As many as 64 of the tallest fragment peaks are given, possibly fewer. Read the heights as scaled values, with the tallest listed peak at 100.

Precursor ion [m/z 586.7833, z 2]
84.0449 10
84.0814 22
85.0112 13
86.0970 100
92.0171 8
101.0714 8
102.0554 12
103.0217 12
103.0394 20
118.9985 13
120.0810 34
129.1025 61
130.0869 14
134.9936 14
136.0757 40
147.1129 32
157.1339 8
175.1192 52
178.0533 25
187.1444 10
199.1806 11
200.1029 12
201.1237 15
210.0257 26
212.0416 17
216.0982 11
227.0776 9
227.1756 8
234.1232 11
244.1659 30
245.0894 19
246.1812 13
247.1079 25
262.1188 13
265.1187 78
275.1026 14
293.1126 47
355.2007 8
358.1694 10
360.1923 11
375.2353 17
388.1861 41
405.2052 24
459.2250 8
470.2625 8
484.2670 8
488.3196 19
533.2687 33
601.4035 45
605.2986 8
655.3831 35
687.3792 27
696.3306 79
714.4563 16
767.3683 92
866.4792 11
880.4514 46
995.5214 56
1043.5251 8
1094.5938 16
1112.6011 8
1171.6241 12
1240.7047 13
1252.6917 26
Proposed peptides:
- EYLAYQTER (99%)
Mods: none; Theoretical neutral mass: 1171.5510 Da; Precursor error: +0.9 ppm; Share of listed intensity explained: 45%; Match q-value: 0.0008; Protein match: V-type proton ATPase subunit B (VMA2, P16140); Protein's organism: Saccharomyces cerevisiae; Precursor neutral mass: 1171.552 Da; Residues the ladder does not order: T7-E8
Marked peaks:
- 84.04: imm(E-H2O)
- 86.10: imm(L/I)
- 101.07: imm(Q)
- 102.06: a(1)
- 136.08: imm(Y)
- 175.12: y(1)
- 265.12: a(2)
- 275.10: b(2)-H2O
- 293.11: b(2)
- 388.19: b(3)-H2O
- 405.21: y(3)
- 459.23: b(4)-H2O
- 533.27: y(4)
- 696.33: y(5)
- 767.37: y(6)
- 880.45: y(7)
- 1043.53: y(8)

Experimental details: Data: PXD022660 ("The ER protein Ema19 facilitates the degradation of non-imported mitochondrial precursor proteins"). Species in the dataset: Chlamydomonas reinhardtii and Saccharomyces cerevisiae. Sample details: material: cell lysate; medium: full medium with 2% glucose; extract: GFP-Trap co-immunoprecipitation, on-bead tryptic digest. The proteins underwent trypsin digestion. The mass spectrometer used for acquisition was Q Exactive HF. The software merged each recognised isotope cluster into one peak at charge 1.